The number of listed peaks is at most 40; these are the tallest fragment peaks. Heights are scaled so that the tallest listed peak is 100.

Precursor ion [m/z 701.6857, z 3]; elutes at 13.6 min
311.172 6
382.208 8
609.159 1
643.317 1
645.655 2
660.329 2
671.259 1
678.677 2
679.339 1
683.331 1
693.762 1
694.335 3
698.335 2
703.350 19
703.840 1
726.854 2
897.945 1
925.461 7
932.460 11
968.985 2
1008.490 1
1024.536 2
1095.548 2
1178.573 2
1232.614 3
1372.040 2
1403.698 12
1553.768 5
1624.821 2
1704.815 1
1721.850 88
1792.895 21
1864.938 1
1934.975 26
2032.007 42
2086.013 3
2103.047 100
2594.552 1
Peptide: APAAAPATGYHAVHQIEQDR
Reliability: near certain, 99%
Chemical formula: C91H139N29O29 | Matched intensity: 86% | Bonds covered: 13 of 19 | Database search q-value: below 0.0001 | Residues whose order the peaks leave open: P6-A7, H14-Q15, I16-R20
Fragment matches:
311.172 6 b(4)
382.208 8 b(5)
609.159 1 n/a
643.317 1 y(5)-NH3
645.655 2 y(18)+++
660.329 2 y(5)
671.259 1 n/a
678.677 2 n/a
679.339 1 n/a
683.331 1 n/a
693.762 1 n/a
694.335 3 n/a
698.335 2 y(11)++
703.350 19 n/a
703.840 1 n/a
726.854 2 y(12)++
897.945 1 n/a
925.461 7 y(7)
932.460 11 y(17)++
968.985 2 n/a
1008.490 1 b(11)
1024.536 2 y(8)
1095.548 2 y(9)
1178.573 2 b(13)
1232.614 3 y(10)
1372.040 2 n/a
1403.698 12 n/a
1553.768 5 y(13)
1624.821 2 n/a
1704.815 1 y(15)-NH3
1721.850 88 y(15)
1792.895 21 y(16)
1864.938 1 n/a
1934.975 26 y(18)
2032.007 42 y(19)
2086.013 3 n/a
2103.047 100 prec
2594.552 1 n/a

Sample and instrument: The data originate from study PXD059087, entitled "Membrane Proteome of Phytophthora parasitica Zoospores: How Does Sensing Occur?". Biological source: Phytophthora nicotianae. Sample conditions: material: zoospore flagella membrane fraction; time: zoospore stage; medium: V8 liquid medium, then 2% water agar for 7 days, zoospores released in water; extract: membrane-enriched (Mem-PER), SDS-PAGE gel band in-gel tryptic digest. Proteolysis: trypsin. Data acquired on timsTOF Pro.